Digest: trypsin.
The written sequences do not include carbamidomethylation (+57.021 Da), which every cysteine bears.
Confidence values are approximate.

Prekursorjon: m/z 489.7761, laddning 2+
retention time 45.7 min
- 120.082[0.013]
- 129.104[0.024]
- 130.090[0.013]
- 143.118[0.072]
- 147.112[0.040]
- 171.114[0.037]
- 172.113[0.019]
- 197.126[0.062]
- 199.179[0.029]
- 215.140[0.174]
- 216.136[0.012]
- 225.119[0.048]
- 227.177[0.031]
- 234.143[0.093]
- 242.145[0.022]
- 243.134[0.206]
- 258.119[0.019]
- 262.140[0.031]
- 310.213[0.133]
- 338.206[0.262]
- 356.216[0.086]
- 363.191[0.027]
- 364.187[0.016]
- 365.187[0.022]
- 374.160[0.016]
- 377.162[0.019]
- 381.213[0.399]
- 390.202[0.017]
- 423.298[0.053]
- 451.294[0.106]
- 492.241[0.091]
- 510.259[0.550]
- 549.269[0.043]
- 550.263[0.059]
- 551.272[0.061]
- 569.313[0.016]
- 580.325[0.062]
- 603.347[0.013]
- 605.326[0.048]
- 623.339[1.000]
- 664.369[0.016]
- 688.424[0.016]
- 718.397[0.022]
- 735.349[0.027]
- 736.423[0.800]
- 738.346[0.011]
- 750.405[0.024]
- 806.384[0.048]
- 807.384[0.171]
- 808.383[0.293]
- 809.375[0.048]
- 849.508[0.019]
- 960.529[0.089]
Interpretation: ELILEFSK (50%); alternatively ELIIEFSK (50%)
Precursor neutral mass: 977.538 Da
Interpreted peaks for the leading candidate: immonium F (120.082) | y1-H2O (129.104) | y1 (147.112) | int LI-CO (199.179) | a2 (215.140) | y2-H2O (216.136) | int LI (227.177) | y2 (234.143) | b2 (243.134) | b3-H2O (338.206) | b3 (356.216) | y3-NH3 (364.187) | y3 (381.213) | int LEF (390.202) | b4-H2O (451.294) | y4-H2O (492.241) | y4 (510.259) | y5-H2O (605.326) | y5 (623.339) | y6 (736.423) | y7 (849.508)